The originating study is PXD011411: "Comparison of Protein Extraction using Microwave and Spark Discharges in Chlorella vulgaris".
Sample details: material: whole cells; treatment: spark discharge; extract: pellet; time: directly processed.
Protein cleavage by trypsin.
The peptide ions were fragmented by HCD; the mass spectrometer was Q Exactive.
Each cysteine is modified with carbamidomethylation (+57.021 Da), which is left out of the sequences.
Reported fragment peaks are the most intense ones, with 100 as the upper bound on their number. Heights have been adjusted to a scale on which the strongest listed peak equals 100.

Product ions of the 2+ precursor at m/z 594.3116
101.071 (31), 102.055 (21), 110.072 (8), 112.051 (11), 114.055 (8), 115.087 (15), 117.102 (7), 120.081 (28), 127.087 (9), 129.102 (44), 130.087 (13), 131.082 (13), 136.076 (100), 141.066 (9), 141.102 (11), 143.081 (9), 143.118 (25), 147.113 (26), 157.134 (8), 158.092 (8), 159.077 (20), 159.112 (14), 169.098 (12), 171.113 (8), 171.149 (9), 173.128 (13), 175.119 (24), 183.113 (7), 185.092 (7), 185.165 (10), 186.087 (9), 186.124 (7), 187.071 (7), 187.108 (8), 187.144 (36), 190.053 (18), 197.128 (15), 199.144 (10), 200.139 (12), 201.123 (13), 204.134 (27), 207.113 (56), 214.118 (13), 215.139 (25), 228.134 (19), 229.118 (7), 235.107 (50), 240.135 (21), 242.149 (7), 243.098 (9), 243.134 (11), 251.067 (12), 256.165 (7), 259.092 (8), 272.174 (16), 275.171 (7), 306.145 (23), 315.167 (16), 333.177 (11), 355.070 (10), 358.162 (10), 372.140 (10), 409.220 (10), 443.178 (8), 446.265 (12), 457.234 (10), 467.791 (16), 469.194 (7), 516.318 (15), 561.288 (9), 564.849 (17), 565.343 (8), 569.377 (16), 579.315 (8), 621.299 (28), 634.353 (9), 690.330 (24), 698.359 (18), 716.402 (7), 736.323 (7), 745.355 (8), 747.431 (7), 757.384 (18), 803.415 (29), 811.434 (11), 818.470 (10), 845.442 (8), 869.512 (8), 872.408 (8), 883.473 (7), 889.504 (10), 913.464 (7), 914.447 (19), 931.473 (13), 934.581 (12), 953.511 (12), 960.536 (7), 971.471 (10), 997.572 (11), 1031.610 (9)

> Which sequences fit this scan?
* YAAALYM[Oxidation]AAVK - 0.98

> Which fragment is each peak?
147.113 → y(1) +K
698.359 → y(6)
811.434 → y(7) +L
953.511 → y(9) +AA
235.107 → b(2) +YA
306.145 → b(3) +A
129.102 → y(1)-H2O
130.087 → y(1)-NH3
634.353 → y(6)-CH4SO
207.113 → a(2)
214.118 → int AAA
242.149 → int AAV
256.165 → int AAL
136.076 → imm. Y

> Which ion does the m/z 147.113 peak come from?
m/z 147.113 is due to y(1), that is, the last residue (K), charge 1+.